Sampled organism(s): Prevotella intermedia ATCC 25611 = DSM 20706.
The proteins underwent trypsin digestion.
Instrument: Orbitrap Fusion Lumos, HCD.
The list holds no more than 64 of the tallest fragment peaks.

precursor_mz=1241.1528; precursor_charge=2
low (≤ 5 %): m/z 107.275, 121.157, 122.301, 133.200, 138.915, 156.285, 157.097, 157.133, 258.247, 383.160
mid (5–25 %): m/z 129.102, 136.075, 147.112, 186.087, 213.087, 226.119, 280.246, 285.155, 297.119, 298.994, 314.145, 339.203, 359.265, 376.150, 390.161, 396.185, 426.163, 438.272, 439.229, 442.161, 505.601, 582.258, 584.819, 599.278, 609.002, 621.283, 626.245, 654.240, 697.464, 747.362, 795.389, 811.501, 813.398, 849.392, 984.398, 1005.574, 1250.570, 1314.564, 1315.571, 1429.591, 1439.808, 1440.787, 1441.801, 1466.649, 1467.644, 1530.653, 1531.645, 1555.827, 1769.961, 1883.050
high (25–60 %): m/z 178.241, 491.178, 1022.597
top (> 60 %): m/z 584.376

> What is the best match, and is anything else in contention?
GVQGQEITLDGFN[Deamidated]VPNNIPQLVK, 90%

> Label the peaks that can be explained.
147.112  y1
359.265  y3
584.376  y5
697.464  y6
811.501  y7
1022.597  y9
1440.787  y13
1555.827  y14
1769.961  y16
1883.050  y17
157.097  b2
285.155  b3
599.278  b6
813.398  b8
1005.574  y9-NH3
582.258  b6-NH3
795.389  b8-H2O
129.102  a2
314.145  internal QGQ
339.203  internal IPQ
438.272  internal PQLV
439.229  internal PNNI
1441.801  y13 isotope

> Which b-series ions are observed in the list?
b2, b3, b6 and b8.

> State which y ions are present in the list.
y1, y3, y5, y6, y7, y9, y13, y14, y16 and y17.